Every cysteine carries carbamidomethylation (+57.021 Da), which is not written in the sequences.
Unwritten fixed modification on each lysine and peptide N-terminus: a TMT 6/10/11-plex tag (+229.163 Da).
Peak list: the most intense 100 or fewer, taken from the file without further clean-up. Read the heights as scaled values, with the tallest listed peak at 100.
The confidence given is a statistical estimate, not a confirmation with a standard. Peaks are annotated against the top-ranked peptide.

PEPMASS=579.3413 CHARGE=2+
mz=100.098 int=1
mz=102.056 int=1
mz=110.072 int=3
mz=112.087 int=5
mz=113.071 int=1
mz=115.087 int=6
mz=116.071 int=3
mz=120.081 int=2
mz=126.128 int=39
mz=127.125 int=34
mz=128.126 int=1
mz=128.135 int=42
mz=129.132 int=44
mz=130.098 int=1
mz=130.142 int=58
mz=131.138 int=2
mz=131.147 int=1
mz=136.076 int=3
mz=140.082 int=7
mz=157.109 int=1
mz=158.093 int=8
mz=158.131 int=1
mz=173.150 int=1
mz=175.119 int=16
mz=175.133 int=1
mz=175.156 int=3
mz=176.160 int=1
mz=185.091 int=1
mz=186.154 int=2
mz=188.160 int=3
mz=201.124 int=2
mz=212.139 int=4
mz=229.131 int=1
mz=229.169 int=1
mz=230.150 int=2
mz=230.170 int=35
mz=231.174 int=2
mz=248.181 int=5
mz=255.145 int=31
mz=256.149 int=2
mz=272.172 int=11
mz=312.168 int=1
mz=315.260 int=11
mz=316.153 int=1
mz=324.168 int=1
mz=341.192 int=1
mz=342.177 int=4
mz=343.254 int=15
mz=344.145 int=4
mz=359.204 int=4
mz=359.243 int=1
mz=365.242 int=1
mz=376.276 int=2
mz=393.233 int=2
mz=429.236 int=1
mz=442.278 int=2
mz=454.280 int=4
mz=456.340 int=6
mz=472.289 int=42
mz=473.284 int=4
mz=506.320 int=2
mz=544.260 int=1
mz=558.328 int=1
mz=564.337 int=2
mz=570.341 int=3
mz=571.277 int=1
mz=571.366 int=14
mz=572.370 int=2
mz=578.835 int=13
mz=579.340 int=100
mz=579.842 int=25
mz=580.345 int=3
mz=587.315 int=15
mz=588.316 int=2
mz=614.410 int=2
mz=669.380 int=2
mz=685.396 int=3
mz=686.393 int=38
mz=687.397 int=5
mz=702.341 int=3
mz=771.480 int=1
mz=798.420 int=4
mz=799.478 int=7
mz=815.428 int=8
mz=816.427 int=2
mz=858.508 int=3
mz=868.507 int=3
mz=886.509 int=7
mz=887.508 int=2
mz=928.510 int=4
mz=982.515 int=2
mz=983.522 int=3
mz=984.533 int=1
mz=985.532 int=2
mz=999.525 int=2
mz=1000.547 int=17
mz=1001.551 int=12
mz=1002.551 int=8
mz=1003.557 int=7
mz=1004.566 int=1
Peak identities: 112.087: imm. R-NH3, 126.128: tag reporter, 127.125: tag reporter, 128.126: tag reporter, 128.135: tag reporter, 129.132: tag reporter, 130.142: tag reporter, 131.138: tag reporter, 131.147: tag reporter, 157.109: y1-H2O, 158.093: y1-NH3, 175.119: y1, 185.091: int(SP), 201.124: int(LS), 230.170: whole tag, 231.174: whole tag isotope, 255.145: y2-NH3, 256.149: y2-NH3 isotope, 272.172: y2, 315.260: a1, 316.153: int(DLS), 341.192: y3-H2O, 342.177: y3-NH3, 343.254: b1, 344.145: int(LDD), 359.204: y3, 454.280: y4-H2O, 456.340: b2, 472.289: y4, 570.341: prec-H2O²⁺, 571.366: b3, 572.370: b3 isotope, 579.340: prec²⁺, 579.842: prec²⁺ isotope, 580.345: prec²⁺ 2nd isotope, 587.315: y5, 588.316: y5 isotope, 686.393: b4, 687.397: b4 isotope, 702.341: y6, 771.480: a5, 799.478: b5, 815.428: y7, 816.427: y7 isotope, 868.507: b6-H2O, 886.509: b6, 887.508: b6 isotope
Leading candidate: ILDDLSPR
Match confidence: secure, 99%
PTMs: only the fixed ones
Chemical formula: C48[13C]4H89N12[15N]O16
Error: +2.2 ppm
Matched intensity: 81%
Bond coverage: 7 of 7
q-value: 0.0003
Protein: Inter-alpha-trypsin inhibitor heavy chain 4 (ITIH4, A0ABI7XZM6)
Protein's organism: Felis catus
Measured neutral mass: 1156.668 Da

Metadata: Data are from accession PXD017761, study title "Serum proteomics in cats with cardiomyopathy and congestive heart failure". The sample comes from Felis catus. Sample conditions: material: serum. Digestion: trypsin. The peptides were measured on Q Exactive.